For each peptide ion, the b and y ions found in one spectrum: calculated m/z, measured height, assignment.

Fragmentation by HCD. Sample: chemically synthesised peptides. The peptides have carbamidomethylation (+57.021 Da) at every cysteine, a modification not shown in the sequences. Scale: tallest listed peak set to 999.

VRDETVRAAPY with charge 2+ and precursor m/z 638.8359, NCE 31
256.177 111 b2
279.134 999 y2
371.204 222 b3
428.735 333 b7++
499.773 333 b9++
777.425 111 y7
1021.495 333 y9

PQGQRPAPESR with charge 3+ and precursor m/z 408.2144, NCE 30
175.119 110 y1
226.119 100 b2
244.627 120 y4++
262.151 549 y2
284.154 30 b5++
328.672 20 y6++
368.198 30 b7++
391.194 200 y3
406.722 40 y7++
470.752 70 y8++
488.246 330 y4
499.262 989 y9++
559.283 60 y5
563.292 999 y10++
656.336 270 y6
735.390 30 b7

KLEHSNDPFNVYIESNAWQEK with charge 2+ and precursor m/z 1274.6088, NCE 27
404.214 105 y3
508.288 158 b4
590.293 158 y4
595.320 53 b5
775.373 105 y6
824.390 999 b7
862.405 158 y7
979.966 105 b17++
991.448 263 y8
1068.511 105 b9
1089.498 158 y18++
1104.532 105 y9
1137.035 105 b19++
1154.019 53 y19++
1182.554 53 b10
1201.556 158 b20++
1210.561 158 y20++
1267.595 263 y10
1281.622 210 b11
1444.686 105 b12
1480.707 53 y12
1557.770 158 b13
1686.812 105 b14
1724.828 526 y14

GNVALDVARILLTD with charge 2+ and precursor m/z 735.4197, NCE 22
134.045 20 y1
172.072 250 b2
235.092 999 y2
271.140 390 b3
342.177 330 b4
348.177 500 y3
448.751 160 b9++
455.261 190 b5
461.261 80 y4
505.293 190 b10++
561.835 310 b11++
570.288 60 b6
574.345 50 y5
618.377 240 b12++
649.888 10 y12++
668.901 210 b13++
730.446 120 y6
740.394 30 b8
801.483 180 y7
896.495 80 b9
900.551 100 y8
1009.579 190 b10
1015.578 280 y9
1122.663 450 b11
1128.662 190 y10
1199.699 150 y11
1235.747 300 b12

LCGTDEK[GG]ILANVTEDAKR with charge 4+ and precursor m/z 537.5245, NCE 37
175.119 240 y1
274.122 130 b2
360.188 90 y6++
374.251 250 y3
409.722 70 y7++
466.743 100 y8++
489.278 220 y4
502.262 160 y9++
547.218 40 b5
558.804 50 y10++
618.321 330 y5
719.368 999 y6
818.437 250 y7
918.399 60 b7
932.480 230 y8
1003.517 250 y9
1116.601 130 y10

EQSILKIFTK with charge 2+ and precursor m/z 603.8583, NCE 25
147.113 370 y1
248.160 370 y2
258.108 599 b2
345.140 170 b3
375.250 10 y6++
395.229 310 y3
431.792 30 y7++
458.225 100 b4
475.308 300 y8++
508.313 290 y4
539.337 430 y9++
571.309 90 b5
636.408 430 y5
699.404 30 b6
749.492 679 y6
812.488 120 b7
862.576 220 y7
949.608 999 y8
959.556 100 b8
1060.604 80 b9

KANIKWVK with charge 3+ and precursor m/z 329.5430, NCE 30
147.113 999 y1
200.139 200 b2
246.181 342 y2
314.182 143 b3
371.224 57 b6++
394.245 171 y6++
427.266 143 b4
429.763 314 y7++
432.261 485 y3
560.355 285 y4
673.440 143 y5

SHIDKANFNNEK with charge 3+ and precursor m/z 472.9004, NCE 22
147.113 50 y1
225.098 440 b2
326.674 30 b6++
338.182 50 b3
383.180 10 y6++
383.696 10 b7++
418.698 20 y7++
453.209 10 b4
482.746 40 y8++
504.241 60 y4
540.259 190 y9++
571.273 30 b10++
581.304 10 b5
596.801 999 y10++
635.794 100 b11++
651.310 70 y5
765.353 60 y6
836.390 40 y7